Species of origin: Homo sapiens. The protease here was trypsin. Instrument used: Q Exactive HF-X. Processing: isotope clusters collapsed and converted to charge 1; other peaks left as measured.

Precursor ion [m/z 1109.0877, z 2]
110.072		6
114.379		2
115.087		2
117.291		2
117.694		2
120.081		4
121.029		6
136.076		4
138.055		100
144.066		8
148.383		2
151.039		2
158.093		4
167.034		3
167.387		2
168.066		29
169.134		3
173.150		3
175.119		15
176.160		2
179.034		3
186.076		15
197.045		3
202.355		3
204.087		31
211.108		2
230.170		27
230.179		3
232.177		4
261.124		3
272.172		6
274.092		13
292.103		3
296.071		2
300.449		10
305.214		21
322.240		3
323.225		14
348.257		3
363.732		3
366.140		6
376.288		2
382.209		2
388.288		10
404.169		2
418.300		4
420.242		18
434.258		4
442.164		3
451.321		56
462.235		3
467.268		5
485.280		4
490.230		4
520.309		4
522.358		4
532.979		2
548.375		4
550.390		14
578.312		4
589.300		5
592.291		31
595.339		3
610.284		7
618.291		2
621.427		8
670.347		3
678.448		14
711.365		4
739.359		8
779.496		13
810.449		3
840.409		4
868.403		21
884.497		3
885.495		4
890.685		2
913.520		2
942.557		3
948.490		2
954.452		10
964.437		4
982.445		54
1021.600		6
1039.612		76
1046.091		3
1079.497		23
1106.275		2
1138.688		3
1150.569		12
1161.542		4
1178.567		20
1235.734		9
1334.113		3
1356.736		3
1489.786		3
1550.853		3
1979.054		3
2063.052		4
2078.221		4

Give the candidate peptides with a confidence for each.
1. [TMTpro]-DGDFENPVPYTGAVK[TMTpro], 0.99

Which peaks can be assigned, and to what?
120.081 = imm. F, 136.076 = imm. Y, 261.124 = PY internal, 305.214 = whole tag, 420.242 = b1, 451.321 = y1, 490.230 = PYTGA internal, 520.309 = y7²⁺, 550.390 = y2, 589.300 = PYTGAV internal, 592.291 = b3, 621.427 = y3, 678.448 = y4, 711.365 = a4, 739.359 = b4, 779.496 = y5, 840.409 = a5, 868.403 = b5, 942.557 = y6, 954.452 = a6, 964.437 = b6-H2O, 982.445 = b6, 1021.600 = y7-H2O, 1039.612 = y7, 1079.497 = b7, 1138.688 = y8, 1150.569 = a8, 1161.542 = b8-NH3, 1178.567 = b8, 1235.734 = y9

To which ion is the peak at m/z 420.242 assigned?
The peak at m/z 420.242 is the ion b1, which here means the first residue (D), charge 1+.

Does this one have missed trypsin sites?
No missed cleavages.